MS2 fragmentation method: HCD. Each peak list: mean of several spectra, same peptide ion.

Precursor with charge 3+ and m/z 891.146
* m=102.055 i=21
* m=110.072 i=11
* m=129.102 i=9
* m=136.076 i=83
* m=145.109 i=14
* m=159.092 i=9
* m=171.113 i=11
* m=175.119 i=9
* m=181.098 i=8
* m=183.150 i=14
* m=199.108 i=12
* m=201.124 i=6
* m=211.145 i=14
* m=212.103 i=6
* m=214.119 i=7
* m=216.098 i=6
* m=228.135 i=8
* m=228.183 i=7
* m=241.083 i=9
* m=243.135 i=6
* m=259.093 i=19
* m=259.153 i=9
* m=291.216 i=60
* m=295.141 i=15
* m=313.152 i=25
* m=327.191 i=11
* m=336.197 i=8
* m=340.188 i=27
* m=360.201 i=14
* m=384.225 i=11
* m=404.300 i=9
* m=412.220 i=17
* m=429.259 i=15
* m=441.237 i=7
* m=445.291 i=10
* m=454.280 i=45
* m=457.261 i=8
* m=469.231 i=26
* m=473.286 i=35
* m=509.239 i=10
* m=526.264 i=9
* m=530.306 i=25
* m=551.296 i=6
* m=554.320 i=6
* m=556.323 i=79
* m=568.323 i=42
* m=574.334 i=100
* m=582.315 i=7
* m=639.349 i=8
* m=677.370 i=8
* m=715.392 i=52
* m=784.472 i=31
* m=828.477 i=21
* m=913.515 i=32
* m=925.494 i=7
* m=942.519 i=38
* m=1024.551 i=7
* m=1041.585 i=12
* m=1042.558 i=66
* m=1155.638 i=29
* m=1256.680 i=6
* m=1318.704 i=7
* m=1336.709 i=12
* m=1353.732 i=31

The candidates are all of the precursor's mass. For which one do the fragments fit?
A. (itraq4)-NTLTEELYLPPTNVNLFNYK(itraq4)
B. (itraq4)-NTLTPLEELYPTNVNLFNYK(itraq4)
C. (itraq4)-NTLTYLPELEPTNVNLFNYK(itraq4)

Answer: B
The matched b and y ions number 16 for A, 19 for B and 16 for C.

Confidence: secure
Annotated peaks: 102.055: imm E | 136.076: imm Y | 145.109: intact tag | 171.113: int TP-CO | 181.098: int TP-H2O | 183.150: int PL-CO | 199.108: int TP | 211.145: int PL | 214.119: int NV | 216.098: int TN | 228.135: int NL | 241.083: int EE-H2O | 243.135: int LE | 259.093: int EE | 259.153: b(1) | 291.216: y(1) | 295.141: int PTN-H2O | 313.152: int PTN | 340.188: int PLE | 360.201: b(2) | 412.220: int PTNV | 441.237: int TPLE | 445.291: a(3) | 454.280: y(2) | 469.231: int PLEE | 473.286: b(3) | 526.264: int PTNVN | 551.296: y(3)-NH3 | 556.323: b(4)-H2O | 568.323: y(3) | 574.334: b(4) | 582.315: int PLEEL | 639.349: int PTNVNL | 677.370: y(10)(2+) | 715.392: y(4) | 784.472: b(6) | 828.477: y(5) | 913.515: b(7) | 925.494: y(6)-NH3 | 942.519: y(6) | 1024.551: b(8)-H2O | 1041.585: y(7) | 1042.558: b(8) | 1155.638: b(9) | 1256.680: y(9) | 1318.704: b(10) | 1336.709: y(10)-NH3 | 1353.732: y(10)